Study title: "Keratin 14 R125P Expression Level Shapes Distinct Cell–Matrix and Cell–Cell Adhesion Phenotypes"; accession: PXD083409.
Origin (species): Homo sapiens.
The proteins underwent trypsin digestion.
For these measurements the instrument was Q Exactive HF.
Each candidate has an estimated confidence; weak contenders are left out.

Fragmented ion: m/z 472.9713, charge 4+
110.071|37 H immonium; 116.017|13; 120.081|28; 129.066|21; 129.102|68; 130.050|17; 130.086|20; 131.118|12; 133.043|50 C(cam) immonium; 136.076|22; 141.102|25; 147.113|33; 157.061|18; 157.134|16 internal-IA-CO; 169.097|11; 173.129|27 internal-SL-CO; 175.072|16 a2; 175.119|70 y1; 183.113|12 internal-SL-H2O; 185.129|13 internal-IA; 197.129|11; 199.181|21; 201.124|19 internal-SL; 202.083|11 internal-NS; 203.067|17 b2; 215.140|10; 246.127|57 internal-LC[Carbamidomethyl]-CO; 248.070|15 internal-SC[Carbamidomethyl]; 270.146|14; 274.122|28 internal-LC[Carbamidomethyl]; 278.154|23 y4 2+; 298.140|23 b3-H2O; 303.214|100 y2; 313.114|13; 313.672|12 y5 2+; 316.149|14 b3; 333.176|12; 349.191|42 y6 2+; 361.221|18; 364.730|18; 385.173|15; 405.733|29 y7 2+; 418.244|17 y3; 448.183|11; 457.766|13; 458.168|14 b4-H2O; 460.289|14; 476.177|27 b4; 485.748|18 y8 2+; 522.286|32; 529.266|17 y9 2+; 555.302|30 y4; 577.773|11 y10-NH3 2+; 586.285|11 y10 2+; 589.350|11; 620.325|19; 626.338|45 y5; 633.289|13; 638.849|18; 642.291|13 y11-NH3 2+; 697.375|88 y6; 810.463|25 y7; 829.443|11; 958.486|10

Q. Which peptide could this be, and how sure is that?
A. N[Deamidated]SLC[Carbamidomethyl]IENSC[Carbamidomethyl]IAAHDKR (confidence 98%)